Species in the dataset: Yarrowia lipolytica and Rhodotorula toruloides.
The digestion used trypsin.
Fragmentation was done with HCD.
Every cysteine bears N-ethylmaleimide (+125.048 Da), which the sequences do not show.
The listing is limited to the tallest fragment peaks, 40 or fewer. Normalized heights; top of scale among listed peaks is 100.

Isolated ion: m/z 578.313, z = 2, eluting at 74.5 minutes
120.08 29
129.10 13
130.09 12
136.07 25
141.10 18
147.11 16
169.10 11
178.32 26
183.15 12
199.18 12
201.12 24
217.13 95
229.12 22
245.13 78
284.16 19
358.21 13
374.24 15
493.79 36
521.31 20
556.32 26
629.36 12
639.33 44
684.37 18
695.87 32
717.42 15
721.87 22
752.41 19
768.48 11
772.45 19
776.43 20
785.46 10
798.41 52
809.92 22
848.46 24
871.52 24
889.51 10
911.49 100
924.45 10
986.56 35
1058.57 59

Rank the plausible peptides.
PFINYFNLK (confidence 99%)

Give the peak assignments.
y1 147.11
y3 374.24
y4 521.31
y5 684.37
y6 798.41
y7 911.49
y8 1058.57
b2 245.13
b3 358.21
y1-H2O 129.10
y1-NH3 130.09
a2 217.13
Imm-F 120.08
Imm-Y 136.07

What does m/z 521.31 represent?
What appears at m/z 521.31 is y4, namely the last 4 residues (FNLK), charge 1+.

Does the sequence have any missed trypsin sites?
Count: 0.

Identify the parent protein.
Vacuolar protein sorting-associated protein VPS13 (Rt10032_c01g0159, A0A511K717, Rhodotorula toruloides), residues 1911 to 1919 (not unique: other genes encoding it, 3).